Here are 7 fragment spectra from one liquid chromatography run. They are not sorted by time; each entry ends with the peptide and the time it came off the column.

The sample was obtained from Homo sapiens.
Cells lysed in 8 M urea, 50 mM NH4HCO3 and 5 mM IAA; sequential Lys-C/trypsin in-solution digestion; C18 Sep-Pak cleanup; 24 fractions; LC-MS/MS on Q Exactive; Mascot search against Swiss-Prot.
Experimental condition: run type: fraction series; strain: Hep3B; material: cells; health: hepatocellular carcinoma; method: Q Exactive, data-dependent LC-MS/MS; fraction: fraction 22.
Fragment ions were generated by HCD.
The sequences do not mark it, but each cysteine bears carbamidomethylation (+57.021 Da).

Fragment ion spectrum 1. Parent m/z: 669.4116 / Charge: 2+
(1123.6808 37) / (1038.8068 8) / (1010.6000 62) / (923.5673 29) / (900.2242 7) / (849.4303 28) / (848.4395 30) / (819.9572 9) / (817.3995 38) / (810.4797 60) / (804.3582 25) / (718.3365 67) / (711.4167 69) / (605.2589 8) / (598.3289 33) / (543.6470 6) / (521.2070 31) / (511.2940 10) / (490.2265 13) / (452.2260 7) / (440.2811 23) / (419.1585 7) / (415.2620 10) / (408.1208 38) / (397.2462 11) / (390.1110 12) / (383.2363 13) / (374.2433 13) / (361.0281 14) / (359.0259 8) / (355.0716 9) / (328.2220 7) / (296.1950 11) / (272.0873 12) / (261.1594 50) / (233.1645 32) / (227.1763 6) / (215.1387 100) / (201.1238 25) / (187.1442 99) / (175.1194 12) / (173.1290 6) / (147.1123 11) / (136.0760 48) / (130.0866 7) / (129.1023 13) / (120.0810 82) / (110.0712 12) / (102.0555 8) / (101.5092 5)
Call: TLLSLVLSQHVK
Confidence: high
Peaks accounted for:
110.07  immonium H
129.10  y1-H2O
130.09  y1-NH3
147.11  y1
173.13  internal-LS-CO
187.14  a2
201.12  internal-LS
215.14  b2
227.18  internal-LL
328.22  b3
383.24  y3
397.25  b4-H2O
452.23  internal-SQHV
511.29  y4
598.33  y5
711.42  y6
810.48  y7
923.57  y8
1010.60  y9
1123.68  y10
Eluted at 31.5 min

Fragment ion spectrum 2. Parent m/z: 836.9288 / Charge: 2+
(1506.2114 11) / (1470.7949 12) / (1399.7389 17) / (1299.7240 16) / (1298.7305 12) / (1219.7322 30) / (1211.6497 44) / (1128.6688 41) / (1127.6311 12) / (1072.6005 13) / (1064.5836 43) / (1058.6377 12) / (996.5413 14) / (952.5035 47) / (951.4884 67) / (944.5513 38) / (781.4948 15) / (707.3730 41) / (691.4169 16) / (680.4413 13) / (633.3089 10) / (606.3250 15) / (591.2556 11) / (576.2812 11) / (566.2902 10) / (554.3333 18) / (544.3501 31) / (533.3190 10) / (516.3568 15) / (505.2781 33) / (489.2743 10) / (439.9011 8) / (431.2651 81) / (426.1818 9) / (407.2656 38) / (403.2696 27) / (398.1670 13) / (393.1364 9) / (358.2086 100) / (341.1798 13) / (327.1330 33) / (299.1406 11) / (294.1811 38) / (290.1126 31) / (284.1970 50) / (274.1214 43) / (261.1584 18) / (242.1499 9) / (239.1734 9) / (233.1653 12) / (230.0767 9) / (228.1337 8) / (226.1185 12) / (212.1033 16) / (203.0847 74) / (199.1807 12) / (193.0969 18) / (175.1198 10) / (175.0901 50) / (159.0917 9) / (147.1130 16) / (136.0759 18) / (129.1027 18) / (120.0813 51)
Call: MAATSFILMTTFPNK
Confidence: high
Peaks accounted for:
120.08  immonium F
129.10  y1-H2O
147.11  y1
175.09  a2
203.08  b2
212.10  internal-PN
261.16  y2
274.12  b3
341.18  y3-NH3
358.21  y3
505.28  y4
591.26  b6-H2O
606.33  y5
707.37  y6
951.49  y8
1064.58  y9
1211.65  y10
1399.74  y12
Eluted at 34.6 min

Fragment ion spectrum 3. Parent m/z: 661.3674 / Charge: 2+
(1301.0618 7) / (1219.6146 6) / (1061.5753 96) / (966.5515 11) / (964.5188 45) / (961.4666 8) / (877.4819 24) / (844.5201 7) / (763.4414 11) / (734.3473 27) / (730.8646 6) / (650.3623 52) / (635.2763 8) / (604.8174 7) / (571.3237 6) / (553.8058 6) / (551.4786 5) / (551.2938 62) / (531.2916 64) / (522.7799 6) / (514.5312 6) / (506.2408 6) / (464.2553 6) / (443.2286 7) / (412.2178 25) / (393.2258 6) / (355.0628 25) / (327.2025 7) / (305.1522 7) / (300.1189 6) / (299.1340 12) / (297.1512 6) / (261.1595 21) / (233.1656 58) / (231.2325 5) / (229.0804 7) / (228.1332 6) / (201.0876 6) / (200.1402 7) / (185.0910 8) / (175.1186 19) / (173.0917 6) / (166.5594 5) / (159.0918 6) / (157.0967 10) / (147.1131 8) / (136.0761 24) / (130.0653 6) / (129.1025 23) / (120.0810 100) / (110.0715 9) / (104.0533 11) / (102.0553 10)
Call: IFPSNLVSAAFR
Confidence: high
Peaks accounted for:
120.08  immonium F
157.10  internal-PS-CO
175.12  y1
185.09  internal-PS
200.14  internal-NL-CO
228.13  internal-NL
233.17  a2
261.16  b2
299.13  internal-PSN
327.20  internal-NLV
393.23  y3
412.22  internal-PSNL
464.26  y4
522.78  y10-NH3^2
531.29  y10^2
551.29  y5
604.82  y11^2
650.36  y6
763.44  y7
877.48  y8
964.52  y9
1061.58  y10
Eluted at 33.8 min

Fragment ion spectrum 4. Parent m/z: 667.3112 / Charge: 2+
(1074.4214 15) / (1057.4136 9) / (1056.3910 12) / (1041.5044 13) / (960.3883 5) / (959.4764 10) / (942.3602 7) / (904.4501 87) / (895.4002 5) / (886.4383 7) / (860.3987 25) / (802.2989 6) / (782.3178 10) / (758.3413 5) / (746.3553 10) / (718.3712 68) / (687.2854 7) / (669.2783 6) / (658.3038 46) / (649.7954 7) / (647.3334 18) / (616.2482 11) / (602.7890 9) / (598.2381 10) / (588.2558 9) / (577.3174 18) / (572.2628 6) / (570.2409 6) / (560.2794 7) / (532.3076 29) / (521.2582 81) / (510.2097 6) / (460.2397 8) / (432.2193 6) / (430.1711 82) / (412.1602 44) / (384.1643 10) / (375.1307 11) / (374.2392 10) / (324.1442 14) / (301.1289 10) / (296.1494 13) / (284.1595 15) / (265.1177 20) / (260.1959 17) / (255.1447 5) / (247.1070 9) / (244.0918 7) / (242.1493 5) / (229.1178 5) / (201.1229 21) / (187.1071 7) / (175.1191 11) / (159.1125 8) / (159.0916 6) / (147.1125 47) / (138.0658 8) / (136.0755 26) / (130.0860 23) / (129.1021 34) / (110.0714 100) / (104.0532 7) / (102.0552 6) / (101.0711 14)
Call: EYHWADGTNIK
Confidence: high
Peaks accounted for:
102.06  a1
110.07  immonium H
129.10  y1-H2O
130.09  y1-NH3
136.08  immonium Y
147.11  y1
159.09  immonium W
244.09  internal-ADG
260.20  y2
265.12  a2
296.15  internal-HW-CO
301.13  internal-YH
324.14  internal-HW
374.24  y3
412.16  b3-H2O
430.17  b3
510.21  internal-HWAD
521.26  y9^2
532.31  y5
588.26  a4
598.24  b4-H2O
602.79  y10^2
616.25  b4
647.33  y6
658.30  p-H2O^2
669.28  b5-H2O
687.29  b5
718.37  y7
886.44  y8-H2O
904.45  y8
960.39  b8
1041.50  y9
1074.42  b9
Eluted at 17.9 min

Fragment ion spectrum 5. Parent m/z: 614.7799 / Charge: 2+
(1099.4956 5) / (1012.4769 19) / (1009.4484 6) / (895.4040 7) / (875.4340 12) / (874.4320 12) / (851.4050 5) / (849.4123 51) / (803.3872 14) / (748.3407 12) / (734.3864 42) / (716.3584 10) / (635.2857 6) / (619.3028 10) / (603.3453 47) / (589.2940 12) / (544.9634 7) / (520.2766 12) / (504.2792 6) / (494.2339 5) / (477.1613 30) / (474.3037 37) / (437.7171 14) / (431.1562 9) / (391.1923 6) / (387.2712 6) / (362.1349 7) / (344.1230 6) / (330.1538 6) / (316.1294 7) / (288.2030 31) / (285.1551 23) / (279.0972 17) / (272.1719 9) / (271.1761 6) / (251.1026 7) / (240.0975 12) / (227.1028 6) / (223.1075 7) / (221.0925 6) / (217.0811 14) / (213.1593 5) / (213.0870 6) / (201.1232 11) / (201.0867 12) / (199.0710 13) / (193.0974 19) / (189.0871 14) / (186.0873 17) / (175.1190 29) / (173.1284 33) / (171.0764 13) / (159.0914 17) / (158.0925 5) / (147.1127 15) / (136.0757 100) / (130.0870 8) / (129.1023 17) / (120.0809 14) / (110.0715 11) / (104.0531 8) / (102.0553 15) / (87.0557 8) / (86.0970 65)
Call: ESYDMESVLR
Confidence: high
Peaks accounted for:
86.10  immonium L/I
102.06  a1
104.05  immonium M
136.08  immonium Y
158.09  y1-NH3
175.12  y1
189.09  a2
199.07  b2-H2O
213.16  internal-VL
217.08  b2
223.11  internal-SY-CO
251.10  internal-SY
271.18  y2-NH3
279.10  internal-YD
288.20  y2
362.13  b3-H2O
387.27  y3
474.30  y4
477.16  b4-H2O
603.35  y5
734.39  y6
849.41  y7
1012.48  y8
Eluted at 24.0 min

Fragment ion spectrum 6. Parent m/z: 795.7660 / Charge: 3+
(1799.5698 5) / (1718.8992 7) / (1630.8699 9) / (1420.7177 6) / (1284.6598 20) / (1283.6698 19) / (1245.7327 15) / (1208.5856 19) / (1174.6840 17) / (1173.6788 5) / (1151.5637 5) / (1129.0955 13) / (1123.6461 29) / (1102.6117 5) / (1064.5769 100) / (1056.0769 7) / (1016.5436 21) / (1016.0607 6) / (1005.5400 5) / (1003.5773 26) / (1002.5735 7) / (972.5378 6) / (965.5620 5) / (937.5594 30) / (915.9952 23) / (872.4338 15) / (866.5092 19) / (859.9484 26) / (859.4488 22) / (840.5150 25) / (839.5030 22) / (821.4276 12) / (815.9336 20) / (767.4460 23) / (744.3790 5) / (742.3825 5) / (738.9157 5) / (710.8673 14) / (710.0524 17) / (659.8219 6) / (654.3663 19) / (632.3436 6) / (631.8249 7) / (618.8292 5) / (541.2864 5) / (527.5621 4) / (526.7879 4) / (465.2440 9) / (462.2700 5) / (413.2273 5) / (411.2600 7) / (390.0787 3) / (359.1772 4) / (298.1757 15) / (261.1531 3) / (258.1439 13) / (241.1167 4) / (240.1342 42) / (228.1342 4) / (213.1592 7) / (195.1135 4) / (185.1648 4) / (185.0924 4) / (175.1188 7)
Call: KEPSLLSPLHCWAVLLQHTR
Confidence: high
Peaks accounted for:
175.12  y1
185.09  internal-PS
185.16  internal-VL-CO
213.16  internal-VL
240.13  b2-H2O
241.12  b2-NH3
258.14  b2
298.18  internal-PSL
411.26  internal-PSLL
413.23  y3
541.29  y4
631.82  b11^2
654.37  y5
710.05  y18^3
710.87  y11^2
767.45  y6
815.93  y13^2
859.45  y14^2
859.95  y14^2 isotope
866.51  y7
916.00  y15^2
937.56  y8
965.56  b9
972.54  y16^2
1016.06  y17^2
1056.08  y18-NH3^2
1064.58  y18^2
1102.61  b10
1123.65  y9
1129.10  y19^2
1283.67  y10
1420.72  y11
1630.87  y13
Eluted at 33.9 min

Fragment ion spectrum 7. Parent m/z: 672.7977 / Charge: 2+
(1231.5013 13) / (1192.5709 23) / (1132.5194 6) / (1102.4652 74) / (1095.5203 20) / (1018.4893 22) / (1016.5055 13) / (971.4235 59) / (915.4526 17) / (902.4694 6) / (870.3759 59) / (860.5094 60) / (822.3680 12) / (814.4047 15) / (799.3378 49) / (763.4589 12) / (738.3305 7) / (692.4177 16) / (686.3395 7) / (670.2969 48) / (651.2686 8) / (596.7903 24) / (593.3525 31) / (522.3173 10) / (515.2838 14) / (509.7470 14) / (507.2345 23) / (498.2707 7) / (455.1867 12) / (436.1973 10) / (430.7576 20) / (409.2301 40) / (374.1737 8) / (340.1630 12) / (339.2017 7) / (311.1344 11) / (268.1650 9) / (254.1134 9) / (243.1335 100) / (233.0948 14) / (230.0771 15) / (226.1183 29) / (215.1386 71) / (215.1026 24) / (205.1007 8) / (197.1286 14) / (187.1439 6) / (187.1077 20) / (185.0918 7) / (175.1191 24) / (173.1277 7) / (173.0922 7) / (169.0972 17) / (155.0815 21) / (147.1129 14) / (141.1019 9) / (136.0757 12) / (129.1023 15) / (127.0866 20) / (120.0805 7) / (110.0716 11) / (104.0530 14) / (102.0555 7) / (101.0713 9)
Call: IEMTAEYACTR
Confidence: high
Peaks accounted for:
102.06  immonium E
104.05  immonium M
136.08  immonium Y
155.08  internal-TA-H2O
173.09  internal-TA
175.12  y1
205.10  internal-MT-CO
215.14  a2
233.09  internal-MT
243.13  b2
374.17  b3
436.20  y3
507.23  y4
670.30  y5
799.34  y6
870.38  y7
971.42  y8
1102.47  y9
1231.50  y10
Eluted at 18.1 min